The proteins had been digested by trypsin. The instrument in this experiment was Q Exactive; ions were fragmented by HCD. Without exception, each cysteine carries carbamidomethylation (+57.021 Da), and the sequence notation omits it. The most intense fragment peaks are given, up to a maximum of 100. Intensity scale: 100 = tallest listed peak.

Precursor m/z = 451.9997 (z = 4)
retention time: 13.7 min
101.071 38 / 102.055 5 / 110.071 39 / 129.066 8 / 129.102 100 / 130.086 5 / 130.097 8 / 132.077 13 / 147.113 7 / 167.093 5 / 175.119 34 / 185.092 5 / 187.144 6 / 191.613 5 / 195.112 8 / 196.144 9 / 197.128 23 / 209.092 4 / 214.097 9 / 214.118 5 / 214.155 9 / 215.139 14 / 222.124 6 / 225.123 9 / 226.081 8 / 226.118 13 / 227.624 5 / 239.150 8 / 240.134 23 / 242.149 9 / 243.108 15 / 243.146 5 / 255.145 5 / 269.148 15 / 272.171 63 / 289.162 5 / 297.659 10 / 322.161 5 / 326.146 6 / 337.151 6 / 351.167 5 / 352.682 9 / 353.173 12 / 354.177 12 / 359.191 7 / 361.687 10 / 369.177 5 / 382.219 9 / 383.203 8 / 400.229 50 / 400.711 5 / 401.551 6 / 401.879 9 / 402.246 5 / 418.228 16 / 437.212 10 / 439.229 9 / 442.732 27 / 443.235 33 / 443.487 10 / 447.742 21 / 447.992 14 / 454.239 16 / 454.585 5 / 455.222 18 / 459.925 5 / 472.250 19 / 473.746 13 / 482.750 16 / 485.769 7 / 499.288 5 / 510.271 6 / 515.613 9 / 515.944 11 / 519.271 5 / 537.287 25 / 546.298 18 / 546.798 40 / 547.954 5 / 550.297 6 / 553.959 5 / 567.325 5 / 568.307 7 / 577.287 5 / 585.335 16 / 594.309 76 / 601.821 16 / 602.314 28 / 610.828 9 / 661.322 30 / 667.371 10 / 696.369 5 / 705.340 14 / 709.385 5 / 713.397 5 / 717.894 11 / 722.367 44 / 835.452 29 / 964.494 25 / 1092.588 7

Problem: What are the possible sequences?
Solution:
#1 KNQTLQKEIQGHQPR, probability 0.99

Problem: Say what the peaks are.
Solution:
  101.071 imm Q
  102.055 imm E
  110.071 imm H
  175.119 y1
  187.144 int(TL-CO)
  197.128 int(TL-H2O)
  214.155 int(LQ-CO)
  215.139 int(TL)
  226.118 b2-NH3
  227.624 b4-H2O 2+
  242.149 int(LQ)
  243.108 int(NQ)
  243.146 b2
  255.145 y2-NH3
  269.148 y4 2+
  272.171 y2
  297.659 y5 2+
  353.173 y6-NH3 2+
  354.177 b3-NH3
  361.687 y6 2+
  382.219 y3-H2O
  383.203 y3-NH3
  400.229 y3
  418.228 y7 2+
  447.742 precursor-NH3 4+
  447.992 precursor-NH3 4+ M+1
  454.239 b4-H2O
  455.222 b4-NH3
  472.250 b4
  473.746 y8-H2O 2+
  482.750 y8 2+
  485.769 b8 2+
  499.288 int(LQKE)
  537.287 y4
  546.798 y9 2+
  567.325 b5-H2O
  568.307 b5-NH3
  577.287 y5-NH3
  585.335 b5
  594.309 y5
  601.821 y10-H2O 2+
  602.314 y10-NH3 2+
  610.828 y10 2+
  667.371 y11 2+
  696.369 b6-NH3
  705.340 y6-NH3
  709.385 y12-NH3 2+
  713.397 b6
  717.894 y12 2+
  722.367 y6
  835.452 y7
  964.494 y8
  1092.588 y9

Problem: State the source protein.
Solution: Spectrin beta chain, non-erythrocytic 1 (SPTBN1, Q01082), residues 1526 to 1540.

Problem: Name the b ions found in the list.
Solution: b2, b4, b5, b6 and b8.

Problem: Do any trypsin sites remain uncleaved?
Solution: The count is 2, after K1 and K7.

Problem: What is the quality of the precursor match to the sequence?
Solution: Since the calculated m/z is 451.9999, the error works out to -0.4 ppm.